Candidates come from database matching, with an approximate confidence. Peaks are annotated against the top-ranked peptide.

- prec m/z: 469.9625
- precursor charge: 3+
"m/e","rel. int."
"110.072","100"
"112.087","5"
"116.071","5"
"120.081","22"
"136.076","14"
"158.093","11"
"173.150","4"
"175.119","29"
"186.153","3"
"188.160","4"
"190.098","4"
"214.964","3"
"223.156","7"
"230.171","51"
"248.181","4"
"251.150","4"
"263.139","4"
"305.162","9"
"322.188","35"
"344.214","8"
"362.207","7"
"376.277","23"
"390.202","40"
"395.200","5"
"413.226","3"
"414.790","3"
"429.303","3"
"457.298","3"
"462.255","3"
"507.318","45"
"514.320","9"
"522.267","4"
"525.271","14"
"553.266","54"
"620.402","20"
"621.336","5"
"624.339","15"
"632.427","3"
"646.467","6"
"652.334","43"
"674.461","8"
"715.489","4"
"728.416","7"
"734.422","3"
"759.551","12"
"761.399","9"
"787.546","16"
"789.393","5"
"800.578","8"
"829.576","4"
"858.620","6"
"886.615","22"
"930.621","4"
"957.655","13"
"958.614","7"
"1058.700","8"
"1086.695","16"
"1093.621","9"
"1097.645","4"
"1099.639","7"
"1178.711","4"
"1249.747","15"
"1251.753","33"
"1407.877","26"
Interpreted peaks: 175.119 is y1 +R, 322.188 is y2 +F, 522.267 is y4 +AE, 621.336 is y5 +V, 734.422 is y6 +I, 674.461 is b2 +[TMT6plex]-SK[TMT6plex], 787.546 is b3 +I, 886.615 is b4 +V, 957.655 is b5 +A, 1086.695 is b6 +E, 158.093 is y1-NH3, 305.162 is y2-NH3, 646.467 is a2, 759.551 is a3, 858.620 is a4, 1058.700 is a6, 1407.877 is precursor, 112.087 is imm(R-NH3), 120.081 is imm(F), 230.171 is tag ion
Proposed peptides:
  [TMT6plex]-SK[TMT6plex]IVAEFR [0.99]
Modifications: a TMT 6/10/11-plex tag on the N-terminus and a TMT 6/10/11-plex tag on K2 | Molecular formula: C59[13C]8H112N14[15N]2O16 | Monoisotopic mass: 1406.8651 Da | Precursor mass error: +0.4 ppm | Explained intensity: 35% | Cleavages seen: 6 of 7 | Source protein: Regulation of nuclear pre-mRNA domain-containing protein 2 (RPRD2, Q5VT52) | Position in protein: 182-189 | Precursor neutral mass: 1406.866 Da | Order not fixed by the main ion series: S1-K2

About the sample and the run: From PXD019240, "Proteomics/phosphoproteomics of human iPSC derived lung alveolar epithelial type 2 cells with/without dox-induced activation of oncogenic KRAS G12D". In terms of species, the sample is from Homo sapiens. Experimental condition: strain: iPSC line with NKX2-1 GFP and SFTPC tdTomato reporters; material: iPSC-derived alveolar epithelial type 2 cells; genotype: doxycycline-inducible KRAS G12D in AAVS1; extract: whole proteome; tmt mix: doxycycline vs vehicle. Proteolytic enzyme: trypsin. Acquired on Q Exactive HF-X. Fragment peaks have been charge-reduced to 1+ wherever their charge could be determined.